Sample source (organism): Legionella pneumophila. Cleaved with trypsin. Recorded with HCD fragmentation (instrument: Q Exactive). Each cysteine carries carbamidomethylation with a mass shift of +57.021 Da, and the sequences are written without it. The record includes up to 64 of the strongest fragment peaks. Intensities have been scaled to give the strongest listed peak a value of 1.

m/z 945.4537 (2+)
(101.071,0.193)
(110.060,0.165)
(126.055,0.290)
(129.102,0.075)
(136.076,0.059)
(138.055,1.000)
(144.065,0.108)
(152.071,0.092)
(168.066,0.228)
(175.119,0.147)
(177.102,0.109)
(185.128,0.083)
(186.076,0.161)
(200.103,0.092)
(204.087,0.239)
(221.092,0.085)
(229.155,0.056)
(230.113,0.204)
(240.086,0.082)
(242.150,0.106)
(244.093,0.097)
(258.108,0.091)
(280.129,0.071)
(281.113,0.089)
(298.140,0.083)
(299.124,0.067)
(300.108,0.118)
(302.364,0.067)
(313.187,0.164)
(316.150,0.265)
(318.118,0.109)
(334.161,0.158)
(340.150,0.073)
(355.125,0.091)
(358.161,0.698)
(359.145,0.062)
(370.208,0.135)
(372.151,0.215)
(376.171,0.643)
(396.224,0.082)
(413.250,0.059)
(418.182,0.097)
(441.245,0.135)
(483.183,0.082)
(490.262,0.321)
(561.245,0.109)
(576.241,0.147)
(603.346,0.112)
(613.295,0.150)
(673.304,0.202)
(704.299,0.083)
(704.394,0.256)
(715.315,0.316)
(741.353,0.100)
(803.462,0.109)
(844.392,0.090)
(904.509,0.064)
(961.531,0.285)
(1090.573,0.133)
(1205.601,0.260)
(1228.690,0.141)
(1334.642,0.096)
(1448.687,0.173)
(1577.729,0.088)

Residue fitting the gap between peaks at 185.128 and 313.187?
Here the gap is 128.059, a match for glutamine (Q) with its residue mass of 128.059.

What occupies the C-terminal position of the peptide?
Arginine [R].

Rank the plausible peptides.
IAQENEDEGTVTILSDR [0.90]

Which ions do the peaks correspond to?
101.071 -> imm Q, 175.119 -> y1, 185.128 -> b2, 298.140 -> int(LSD-H2O), 313.187 -> b3, 316.150 -> int(LSD), 372.151 -> int(QEN), 490.262 -> y4, 603.346 -> y5, 704.394 -> y6, 803.462 -> y7, 844.392 -> y15-H2O++, 904.509 -> y8, 961.531 -> y9, 1090.573 -> y10, 1205.601 -> y11, 1334.642 -> y12, 1448.687 -> y13, 1577.729 -> y14

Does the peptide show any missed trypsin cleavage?
None were missed.

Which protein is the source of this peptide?
DNA starvation/stationary phase protection protein (dps, A0A129F132), residues 112 to 128; it is shared, with other genes numbering 2.